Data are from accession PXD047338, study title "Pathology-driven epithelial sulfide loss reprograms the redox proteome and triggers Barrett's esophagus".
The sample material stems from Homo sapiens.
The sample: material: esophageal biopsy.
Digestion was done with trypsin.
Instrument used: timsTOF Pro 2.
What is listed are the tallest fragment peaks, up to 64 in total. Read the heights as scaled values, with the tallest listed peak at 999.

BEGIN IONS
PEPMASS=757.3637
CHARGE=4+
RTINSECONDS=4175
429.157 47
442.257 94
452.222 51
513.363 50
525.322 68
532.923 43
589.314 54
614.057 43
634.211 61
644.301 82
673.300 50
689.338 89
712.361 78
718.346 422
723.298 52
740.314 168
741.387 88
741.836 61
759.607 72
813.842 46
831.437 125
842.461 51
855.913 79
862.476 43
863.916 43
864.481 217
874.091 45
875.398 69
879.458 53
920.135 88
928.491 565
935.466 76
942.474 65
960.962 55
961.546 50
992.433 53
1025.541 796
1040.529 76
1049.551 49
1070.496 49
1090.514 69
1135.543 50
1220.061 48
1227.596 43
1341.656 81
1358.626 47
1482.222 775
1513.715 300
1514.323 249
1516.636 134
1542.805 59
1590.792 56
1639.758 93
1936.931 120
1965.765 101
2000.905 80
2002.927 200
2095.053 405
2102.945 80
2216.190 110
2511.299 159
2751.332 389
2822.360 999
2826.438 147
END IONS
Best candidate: GM[Oxidation]ADQDGLKPTIDKPSEDSPPLEM[Oxidation]LGPR, 0.90
Modifications: oxidation on M2 and oxidation on M24 | Chemical formula: C127H208N34O47S2 | Mass error: -3.8 ppm | Bonds covered: 12 of 27 | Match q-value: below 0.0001 | Protein match: Inter-alpha-trypsin inhibitor heavy chain H1 (ITIH1, P19827) | Position in protein: 613-640 | Organism: Homo sapiens | Precursor neutral mass: 3025.426 Da
Annotated peaks: 589.314 (y5) | 718.346 (y6) | 831.437 (y7) | 928.491 (y8) | 1025.541 (y9) | 1227.596 (y11) | 2095.053 (y19) | 879.458 (y24+++) | 2751.332 (y25) | 2822.360 (y26) | 634.211 (b6) | 1358.626 (b13) | 961.546 (y9-CH4SO) | 740.314 (b8-CH4SO) | 992.433 (b19-H2O++) | 1513.715 (precursor++) | 429.157 (PSED internal)